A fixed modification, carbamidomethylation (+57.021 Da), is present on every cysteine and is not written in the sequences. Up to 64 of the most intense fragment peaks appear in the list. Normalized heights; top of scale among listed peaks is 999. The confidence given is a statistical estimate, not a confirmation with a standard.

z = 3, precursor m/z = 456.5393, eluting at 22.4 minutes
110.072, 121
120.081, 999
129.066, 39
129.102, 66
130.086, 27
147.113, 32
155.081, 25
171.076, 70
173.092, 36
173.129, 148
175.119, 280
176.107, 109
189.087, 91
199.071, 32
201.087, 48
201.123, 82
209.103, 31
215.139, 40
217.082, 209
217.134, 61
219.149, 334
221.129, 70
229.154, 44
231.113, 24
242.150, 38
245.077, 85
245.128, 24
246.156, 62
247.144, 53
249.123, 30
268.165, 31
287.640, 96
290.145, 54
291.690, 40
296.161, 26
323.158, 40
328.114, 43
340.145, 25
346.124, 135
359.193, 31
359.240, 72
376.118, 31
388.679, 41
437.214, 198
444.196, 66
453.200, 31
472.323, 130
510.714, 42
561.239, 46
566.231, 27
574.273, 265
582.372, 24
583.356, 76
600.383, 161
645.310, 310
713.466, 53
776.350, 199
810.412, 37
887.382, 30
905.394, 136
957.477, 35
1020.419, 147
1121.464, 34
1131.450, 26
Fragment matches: Imm-H 110.072, Imm-F 120.081, y1 175.119, TD-CO internal 189.087, TD-H2O internal 199.071, AH internal 209.103, TD internal 217.082, a2 219.149, FT-CO internal 221.129, FT-H2O internal 231.113, DE internal 245.077, b2 247.144, FT internal 249.123, y4++ 287.640, y2 290.145, y5++ 323.158, TDE-H2O internal 328.114, MAH internal 340.145, TDE internal 346.124, DEM internal 376.118, y6++ 388.679, y3 437.214, y7-H2O++ 444.196, y7++ 453.200, y8++ 510.714, y9++ 561.239, y4 574.273, y5 645.310, y6 776.350, y7-H2O 887.382, y7 905.394, y8 1020.419, y9 1121.464
Peptide: VFTDEMAHFDR
Confidence in the match: 99%
Chemical formula: C60H86N16O19S; Precursor mass error: -1.1 ppm; Observed mass: 1366.596 Da; Specificity: one end was not made by the enzyme; Order not fixed by the main ion series: V1-F2

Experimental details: Sample species: Homo sapiens. The proteins underwent trypsin digestion. Acquisition was done on Q Exactive HF.